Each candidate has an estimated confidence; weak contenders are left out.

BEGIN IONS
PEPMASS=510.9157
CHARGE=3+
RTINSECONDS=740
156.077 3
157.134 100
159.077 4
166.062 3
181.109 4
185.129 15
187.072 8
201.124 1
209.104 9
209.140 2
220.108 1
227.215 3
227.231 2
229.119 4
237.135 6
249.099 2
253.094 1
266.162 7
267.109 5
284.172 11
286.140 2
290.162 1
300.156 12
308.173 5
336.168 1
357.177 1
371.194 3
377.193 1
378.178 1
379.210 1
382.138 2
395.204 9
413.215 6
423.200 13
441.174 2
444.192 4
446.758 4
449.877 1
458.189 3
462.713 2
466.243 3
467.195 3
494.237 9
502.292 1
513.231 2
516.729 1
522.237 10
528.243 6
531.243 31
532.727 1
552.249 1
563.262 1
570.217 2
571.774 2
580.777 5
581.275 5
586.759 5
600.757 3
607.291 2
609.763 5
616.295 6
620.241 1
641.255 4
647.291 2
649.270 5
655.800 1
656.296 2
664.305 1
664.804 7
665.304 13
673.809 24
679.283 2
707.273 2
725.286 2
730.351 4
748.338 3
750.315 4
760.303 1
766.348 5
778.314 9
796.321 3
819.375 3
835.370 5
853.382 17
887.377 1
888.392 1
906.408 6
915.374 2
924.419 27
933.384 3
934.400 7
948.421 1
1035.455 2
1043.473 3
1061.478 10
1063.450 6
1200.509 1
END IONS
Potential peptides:
1. AIDAVHASTHDEHK, firm, 99%
PTMs: none; Chemical formula: C64H99N21O23; Cleavages seen: 12 of 13; Neutral mass: 1529.725 Da; Residues whose order the peaks leave open: H13-K14
Ion assignments: 157.13 (a2), 159.08 (AS internal), 181.11 (HA-CO internal), 185.13 (b2), 187.07 (DA internal), 201.12 (ID-CO internal), 209.10 (HA internal), 209.14 (VH-CO internal), 229.12 (ID internal), 237.14 (VH internal), 249.10 (EH-H2O internal), 253.09 (HD internal), 266.16 (y2-H2O), 267.11 (EH internal), 284.17 (y2), 286.14 (DAV internal), 300.16 (b3), 308.17 (AVH internal), 371.19 (b4), 379.21 (AVHA internal), 382.14 (HDE internal), 395.20 (y3-H2O), 413.22 (y3), 423.20 (DAVH internal), 441.17 (STHD internal), 462.71 (y8(2+)), 522.24 (y9-H2O(2+)), 528.24 (y4), 531.24 (y9(2+)), 571.77 (y10-H2O(2+)), 580.78 (y10(2+)), 581.28 (y10(2+) iso1), 607.29 (y11-H2O(2+)), 616.30 (y11(2+)), 647.29 (y5-H2O), 664.80 (y12-H2O(2+)), 665.30 (y5), 673.81 (y12(2+)), 730.35 (y13(2+)), 748.34 (y6-H2O), 766.35 (y6), 835.37 (y7-H2O), 853.38 (y7), 906.41 (y8-H2O), 924.42 (y8), 1043.47 (y9-H2O), 1061.48 (y9)

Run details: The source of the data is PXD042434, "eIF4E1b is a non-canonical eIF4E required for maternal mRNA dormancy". Source species: Danio rerio. The enzyme used for digestion was trypsin. Fragmentation technique: HCD.